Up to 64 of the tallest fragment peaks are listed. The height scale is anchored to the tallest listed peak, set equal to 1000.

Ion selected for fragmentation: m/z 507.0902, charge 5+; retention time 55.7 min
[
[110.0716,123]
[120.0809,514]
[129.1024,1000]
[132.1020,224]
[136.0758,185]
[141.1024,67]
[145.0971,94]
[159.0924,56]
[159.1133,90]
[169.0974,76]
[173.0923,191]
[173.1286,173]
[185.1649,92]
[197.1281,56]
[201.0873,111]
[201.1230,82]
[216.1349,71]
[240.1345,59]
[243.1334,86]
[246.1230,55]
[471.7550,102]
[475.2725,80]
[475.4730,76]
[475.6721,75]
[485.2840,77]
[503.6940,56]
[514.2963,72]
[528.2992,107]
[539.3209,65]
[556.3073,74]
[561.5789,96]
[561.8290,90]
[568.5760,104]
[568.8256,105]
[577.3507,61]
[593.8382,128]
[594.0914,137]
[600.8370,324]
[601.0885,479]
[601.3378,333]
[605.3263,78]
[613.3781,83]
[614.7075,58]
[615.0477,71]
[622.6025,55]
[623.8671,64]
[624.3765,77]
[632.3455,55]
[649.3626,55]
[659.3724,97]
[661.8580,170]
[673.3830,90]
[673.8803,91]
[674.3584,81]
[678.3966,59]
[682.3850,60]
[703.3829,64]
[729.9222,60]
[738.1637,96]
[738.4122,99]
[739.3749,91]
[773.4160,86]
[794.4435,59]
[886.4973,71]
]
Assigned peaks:
132.10  y1
136.08  Imm-Y
173.13  a2
201.12  b2
243.13  y2-H2O
471.76  b9^2
485.28  b5
528.30  b10^2
613.38  b6
649.36  b12^2
673.38  y11-H2O^2
673.88  y11-H2O^2 13C
682.39  y11^2
729.92  y12-H2O^2
ID: TVRGAKAEEILEKGLKVREYEL (0.90)
Theoretical neutral mass: 2530.4119 Da | Precursor error: +1.1 ppm | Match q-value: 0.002 | Taxon: Homo sapiens | Neutral mass: 2530.415 Da | Stretches of unproven order: T1-V2, R3-A5, A7-E9, K13-E21

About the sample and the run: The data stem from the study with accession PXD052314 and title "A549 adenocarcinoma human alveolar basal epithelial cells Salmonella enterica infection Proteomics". Species listed for the study: Escherichia coli and Homo sapiens. Sample conditions: strain: A549; material: cells. Digestion: none; peptides measured without protease treatment. Instrument: Orbitrap Exploris 480; fragmentation: HCD.